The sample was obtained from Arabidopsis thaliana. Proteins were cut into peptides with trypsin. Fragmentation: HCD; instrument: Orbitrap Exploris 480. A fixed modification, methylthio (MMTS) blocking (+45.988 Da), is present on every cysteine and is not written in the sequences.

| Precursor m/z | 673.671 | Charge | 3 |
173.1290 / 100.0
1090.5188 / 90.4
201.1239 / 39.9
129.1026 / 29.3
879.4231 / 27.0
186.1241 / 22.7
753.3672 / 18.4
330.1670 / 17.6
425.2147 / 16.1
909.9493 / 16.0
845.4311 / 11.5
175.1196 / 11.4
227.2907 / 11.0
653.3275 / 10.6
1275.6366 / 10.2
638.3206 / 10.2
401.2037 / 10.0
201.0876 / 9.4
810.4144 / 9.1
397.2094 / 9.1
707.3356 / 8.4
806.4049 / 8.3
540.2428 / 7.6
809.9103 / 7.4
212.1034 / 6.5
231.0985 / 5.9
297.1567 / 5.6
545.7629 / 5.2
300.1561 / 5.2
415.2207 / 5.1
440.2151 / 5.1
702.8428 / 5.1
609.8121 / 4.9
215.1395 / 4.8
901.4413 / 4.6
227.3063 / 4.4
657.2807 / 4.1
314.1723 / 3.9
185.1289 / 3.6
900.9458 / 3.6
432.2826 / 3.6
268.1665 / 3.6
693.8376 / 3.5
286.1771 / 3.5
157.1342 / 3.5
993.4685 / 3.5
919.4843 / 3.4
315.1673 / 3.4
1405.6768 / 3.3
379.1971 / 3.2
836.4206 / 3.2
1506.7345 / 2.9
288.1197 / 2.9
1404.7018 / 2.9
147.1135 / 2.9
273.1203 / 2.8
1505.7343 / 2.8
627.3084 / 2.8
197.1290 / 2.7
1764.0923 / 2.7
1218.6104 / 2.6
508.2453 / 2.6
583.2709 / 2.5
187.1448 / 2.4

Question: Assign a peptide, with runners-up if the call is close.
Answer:
1) TVEALTEGKPNPEIDSYR (confidence 99%)

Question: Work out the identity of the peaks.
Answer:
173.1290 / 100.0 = a2
1090.5188 / 90.4 = y9
201.1239 / 39.9 = b2
129.1026 / 29.3 = ?
879.4231 / 27.0 = y7
186.1241 / 22.7 = int GK
753.3672 / 18.4 = y13(2+)
330.1670 / 17.6 = b3
425.2147 / 16.1 = y3
909.9493 / 16.0 = y16(2+)
845.4311 / 11.5 = y15(2+)
175.1196 / 11.4 = y1
227.2907 / 11.0 = ?
653.3275 / 10.6 = y5
1275.6366 / 10.2 = y11
638.3206 / 10.2 = y11(2+)
401.2037 / 10.0 = b4
201.0876 / 9.4 = int EA
810.4144 / 9.1 = y14(2+) M+1
397.2094 / 9.1 = ?
707.3356 / 8.4 = ?
806.4049 / 8.3 = ?
540.2428 / 7.6 = y4
809.9103 / 7.4 = y14(2+)
212.1034 / 6.5 = int PN
231.0985 / 5.9 = int TE
297.1567 / 5.6 = int EGK-H2O
545.7629 / 5.2 = y9(2+)
300.1561 / 5.2 = int VEA
415.2207 / 5.1 = int EALT
440.2151 / 5.1 = y7(2+)
702.8428 / 5.1 = y12(2+)
609.8121 / 4.9 = y10(2+)
215.1395 / 4.8 = int LT
901.4413 / 4.6 = y16-NH3(2+)
227.3063 / 4.4 = ?
657.2807 / 4.1 = ?
314.1723 / 3.9 = int EAL
185.1289 / 3.6 = int AL
900.9458 / 3.6 = y16-H2O(2+)
432.2826 / 3.6 = ?
268.1665 / 3.6 = int ALT-H2O
693.8376 / 3.5 = y12-H2O(2+)
286.1771 / 3.5 = int ALT
157.1342 / 3.5 = int AL-CO
993.4685 / 3.5 = y8
919.4843 / 3.4 = ?
315.1673 / 3.4 = int EGK
1405.6768 / 3.3 = ?
379.1971 / 3.2 = ?
836.4206 / 3.2 = y15-H2O(2+)
1506.7345 / 2.9 = y13 M+1
288.1197 / 2.9 = int TEG
1404.7018 / 2.9 = ?
147.1135 / 2.9 = ?
273.1203 / 2.8 = ?
1505.7343 / 2.8 = y13
627.3084 / 2.8 = ?
197.1290 / 2.7 = int LT-H2O
1764.0923 / 2.7 = ?
1218.6104 / 2.6 = y10
508.2453 / 2.6 = ?
583.2709 / 2.5 = ?
187.1448 / 2.4 = int LT-CO

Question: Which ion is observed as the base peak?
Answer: That's a2 at m/z 173.1290, in other words the first 2 residues (TV), charge 1+, minus CO.

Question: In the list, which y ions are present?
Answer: y1, y3, y4, y5, y7, y8, y9, y10, y11, y12, y13, y14, y15 and y16.

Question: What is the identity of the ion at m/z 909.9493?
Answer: The ion at m/z 909.9493 is y16(2+), corresponding to the last 16 residues (EALTEGKPNPEIDSYR), charge 2+.